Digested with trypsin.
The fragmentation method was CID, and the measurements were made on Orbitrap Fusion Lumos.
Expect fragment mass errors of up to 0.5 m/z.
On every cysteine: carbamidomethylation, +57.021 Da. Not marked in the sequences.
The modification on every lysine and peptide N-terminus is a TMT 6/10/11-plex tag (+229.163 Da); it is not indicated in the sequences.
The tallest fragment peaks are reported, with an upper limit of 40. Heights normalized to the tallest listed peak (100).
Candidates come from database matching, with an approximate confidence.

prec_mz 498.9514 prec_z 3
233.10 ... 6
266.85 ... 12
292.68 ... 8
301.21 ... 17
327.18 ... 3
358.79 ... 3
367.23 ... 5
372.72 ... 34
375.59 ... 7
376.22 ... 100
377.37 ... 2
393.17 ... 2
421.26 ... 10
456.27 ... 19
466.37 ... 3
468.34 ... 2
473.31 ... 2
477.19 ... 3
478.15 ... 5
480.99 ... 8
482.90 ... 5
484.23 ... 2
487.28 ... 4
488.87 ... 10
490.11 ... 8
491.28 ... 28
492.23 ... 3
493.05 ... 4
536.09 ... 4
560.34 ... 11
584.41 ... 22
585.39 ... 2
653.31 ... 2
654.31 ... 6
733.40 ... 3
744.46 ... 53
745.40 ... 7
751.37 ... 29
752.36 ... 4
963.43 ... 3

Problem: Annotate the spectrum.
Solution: 376.22: y1 +K, 491.28: y2 +D, 654.31: y3 +Y, 751.37: y4 +P, 584.41: b3 +LLQ, 744.46: b4 +C, 372.72: b4²⁺, 421.26: b5²⁺ +P, 560.34: b7²⁺ +YD, 473.31: y2-H2O, 733.40: y4-H2O, 456.27: b2 or y5²⁺, 377.37: y1 M+1, 492.23: y2 M+1, 585.39: b3 M+1, 745.40: b4 M+1, 752.36: y4 M+1

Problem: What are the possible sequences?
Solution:
* LLQCPYDK (0.99)

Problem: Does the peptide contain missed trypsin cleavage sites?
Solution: Zero missed sites.

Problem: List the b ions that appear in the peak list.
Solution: b3, b4, b5 and b7.